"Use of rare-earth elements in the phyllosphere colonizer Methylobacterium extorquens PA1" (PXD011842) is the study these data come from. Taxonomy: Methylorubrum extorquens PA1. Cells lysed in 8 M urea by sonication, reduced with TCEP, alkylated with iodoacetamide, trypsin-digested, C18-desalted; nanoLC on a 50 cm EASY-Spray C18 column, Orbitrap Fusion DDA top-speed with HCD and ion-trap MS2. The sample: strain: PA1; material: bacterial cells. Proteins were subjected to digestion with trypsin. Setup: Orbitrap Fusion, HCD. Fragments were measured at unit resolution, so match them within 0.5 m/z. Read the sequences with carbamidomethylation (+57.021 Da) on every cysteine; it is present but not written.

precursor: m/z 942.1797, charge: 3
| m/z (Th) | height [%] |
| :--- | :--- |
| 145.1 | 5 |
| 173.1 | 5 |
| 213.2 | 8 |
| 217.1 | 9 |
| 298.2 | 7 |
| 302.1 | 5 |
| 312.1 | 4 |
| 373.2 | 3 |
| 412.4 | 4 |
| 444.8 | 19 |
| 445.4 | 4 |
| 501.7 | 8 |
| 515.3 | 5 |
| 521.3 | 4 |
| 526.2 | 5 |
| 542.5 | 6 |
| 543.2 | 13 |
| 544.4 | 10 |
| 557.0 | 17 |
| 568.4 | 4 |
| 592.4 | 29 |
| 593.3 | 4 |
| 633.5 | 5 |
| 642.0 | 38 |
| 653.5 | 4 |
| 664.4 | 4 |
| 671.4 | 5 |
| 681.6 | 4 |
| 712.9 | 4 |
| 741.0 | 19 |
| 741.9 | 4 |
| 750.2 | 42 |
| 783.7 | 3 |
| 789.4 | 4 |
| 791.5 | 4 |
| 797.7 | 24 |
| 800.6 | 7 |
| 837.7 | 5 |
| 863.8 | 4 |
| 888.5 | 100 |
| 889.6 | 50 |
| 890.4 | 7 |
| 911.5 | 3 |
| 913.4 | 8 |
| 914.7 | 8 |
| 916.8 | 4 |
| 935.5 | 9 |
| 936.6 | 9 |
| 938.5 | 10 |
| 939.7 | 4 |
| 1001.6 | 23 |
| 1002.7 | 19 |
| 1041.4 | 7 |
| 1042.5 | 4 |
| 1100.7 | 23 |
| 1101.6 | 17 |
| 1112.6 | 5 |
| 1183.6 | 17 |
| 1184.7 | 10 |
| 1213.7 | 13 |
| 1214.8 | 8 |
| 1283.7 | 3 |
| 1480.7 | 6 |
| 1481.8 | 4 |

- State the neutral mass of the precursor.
  M = (m/z − 1.00728) × 3 = 2823.517 Da.

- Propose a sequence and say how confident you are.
  TAEAGIQELQAAVDTLIVIPNQNLFR (very strong, 99%)

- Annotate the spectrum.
  145.1 [a2], 173.1 [b2], 302.1 [b3], 373.2 [b4], 444.8 [y7 2+], 501.7 [y8 2+], 515.3 [a6], 543.2 [b6], 557.0 [b11 2+], 592.4 [b12 2+], 642.0 [b13 2+], 671.4 [b7], 741.0 [b15-H2O 2+], 750.2 [b15 2+], 791.5 [y6], 797.7 [b16-H2O 2+], 888.5 [y7], 889.6 [y7 M+1], 913.4 [b9], 936.6 [p-H2O 3+], 1001.6 [y8], 1041.4 [b10], 1042.5 [b10 M+1], 1100.7 [y9], 1101.6 [y9 M+1], 1112.6 [b11], 1183.6 [b12], 1184.7 [b12 M+1], 1213.7 [y10], 1214.8 [y10 M+1], 1480.7 [b15-H2O], 1481.8 [b15-H2O M+1]

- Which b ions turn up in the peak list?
  b2, b3, b4, b6, b7, b9, b10, b11, b12, b13 and b15.

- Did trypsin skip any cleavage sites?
  Zero missed sites.

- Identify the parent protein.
  Cell division protein FtsZ (ftsZ, A0AAX3WBU7), residues 149 to 174.

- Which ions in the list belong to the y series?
  y6, y7, y8, y9 and y10.